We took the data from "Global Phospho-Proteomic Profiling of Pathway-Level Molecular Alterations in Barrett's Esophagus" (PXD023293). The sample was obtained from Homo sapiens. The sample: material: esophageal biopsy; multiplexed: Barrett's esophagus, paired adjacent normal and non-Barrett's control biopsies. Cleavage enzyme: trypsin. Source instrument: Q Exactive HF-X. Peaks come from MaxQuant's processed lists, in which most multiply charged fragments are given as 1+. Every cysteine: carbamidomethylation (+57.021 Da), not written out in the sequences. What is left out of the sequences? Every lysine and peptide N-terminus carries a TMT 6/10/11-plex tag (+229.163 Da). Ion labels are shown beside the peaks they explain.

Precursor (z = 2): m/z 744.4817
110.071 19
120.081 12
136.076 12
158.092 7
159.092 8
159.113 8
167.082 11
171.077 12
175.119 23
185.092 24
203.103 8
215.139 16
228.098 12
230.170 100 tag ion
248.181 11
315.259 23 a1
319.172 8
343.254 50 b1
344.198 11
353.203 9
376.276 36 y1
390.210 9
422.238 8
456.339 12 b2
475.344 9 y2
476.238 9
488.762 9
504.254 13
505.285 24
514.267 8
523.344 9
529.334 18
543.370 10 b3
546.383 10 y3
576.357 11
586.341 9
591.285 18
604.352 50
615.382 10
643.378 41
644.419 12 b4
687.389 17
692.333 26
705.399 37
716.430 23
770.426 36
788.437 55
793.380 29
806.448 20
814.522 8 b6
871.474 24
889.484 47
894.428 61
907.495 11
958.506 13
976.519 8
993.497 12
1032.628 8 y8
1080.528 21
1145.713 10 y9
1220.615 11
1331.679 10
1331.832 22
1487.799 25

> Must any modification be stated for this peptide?
None.

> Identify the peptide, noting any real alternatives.
LLSTVAQAVK (99%)

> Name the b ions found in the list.
b1, b2, b3, b4 and b6.